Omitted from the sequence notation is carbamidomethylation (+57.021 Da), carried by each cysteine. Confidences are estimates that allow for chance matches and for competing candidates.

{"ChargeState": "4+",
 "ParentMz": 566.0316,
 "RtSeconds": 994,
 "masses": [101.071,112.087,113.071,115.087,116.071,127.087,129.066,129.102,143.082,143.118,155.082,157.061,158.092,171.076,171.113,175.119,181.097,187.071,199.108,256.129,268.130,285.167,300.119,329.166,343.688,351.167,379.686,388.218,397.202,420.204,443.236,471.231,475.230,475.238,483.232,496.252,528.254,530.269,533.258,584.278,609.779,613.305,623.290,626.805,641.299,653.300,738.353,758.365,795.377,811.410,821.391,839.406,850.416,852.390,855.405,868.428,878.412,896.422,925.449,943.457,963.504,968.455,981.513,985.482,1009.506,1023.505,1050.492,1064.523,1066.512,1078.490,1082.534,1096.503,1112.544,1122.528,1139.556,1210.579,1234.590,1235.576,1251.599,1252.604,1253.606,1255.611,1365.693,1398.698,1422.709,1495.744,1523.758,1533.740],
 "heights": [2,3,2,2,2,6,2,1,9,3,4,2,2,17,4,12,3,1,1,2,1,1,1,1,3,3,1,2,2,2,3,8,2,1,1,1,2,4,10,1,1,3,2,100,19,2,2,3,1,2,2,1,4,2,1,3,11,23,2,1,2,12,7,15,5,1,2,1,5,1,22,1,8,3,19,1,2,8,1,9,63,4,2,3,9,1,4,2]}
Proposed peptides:
#1 GARGEP[Oxidation]GPTGLP[Oxidation]GPP[Oxidation]GERGGP[Oxidation]GAR	moderate, 75%
Annotated peaks:
* 101.07 = a2
* 112.09 = imm(R-NH3)
* 127.09 = internal GP-CO
* 129.07 = b2
* 143.08 = internal P[Oxidation]G-CO
* 143.12 = internal GL-CO
* 155.08 = internal GP
* 158.09 = y1-NH3
* 171.08 = internal P[Oxidation]G
* 171.11 = internal GL
* 175.12 = y1
* 181.10 = internal PT-H2O
* 187.07 = internal GE
* 199.11 = internal PT
* 256.13 = internal GPT
* 268.13 = internal P[Oxidation]GP
* 285.17 = b3
* 300.12 = internal GEP[Oxidation]
* 329.17 = y10 3+
* 343.69 = y7 2+
* 420.20 = b9 2+
* 443.24 = a5
* 471.23 = b5
* 496.25 = b11-H2O 2+
* 530.27 = y6
* 533.26 = y11-NH3 2+
* 584.28 = b6
* 613.31 = a7
* 623.29 = b7-H2O
* 626.81 = y13 2+
* 641.30 = b7
* 738.35 = b8
* 811.41 = a9
* 821.39 = b9-H2O
* 839.41 = b9
* 855.41 = y9-NH3
* 868.43 = a10
* 878.41 = b10-H2O
* 896.42 = b10
* 968.46 = y10-NH3
* 981.51 = a11
* 985.48 = y10
* 1009.51 = b11
* 1064.52 = y11-H2O
* 1082.53 = y11
* 1122.53 = y12-NH3
* 1139.56 = y12
* 1234.59 = y13-H2O
* 1235.58 = y13-NH3
* 1252.60 = y13
* 1365.69 = y14
* 1422.71 = y15
* 1523.76 = y16

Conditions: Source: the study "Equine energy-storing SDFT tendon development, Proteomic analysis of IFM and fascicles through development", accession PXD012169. Species sampled: Equus caballus. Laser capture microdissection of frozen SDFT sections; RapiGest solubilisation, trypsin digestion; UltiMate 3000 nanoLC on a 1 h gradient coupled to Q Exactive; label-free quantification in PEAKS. Recorded for this sample: material: superficial digital flexor tendon fascicles. Enzymatic digestion was performed using trypsin. Instrument for these spectra: Q Exactive.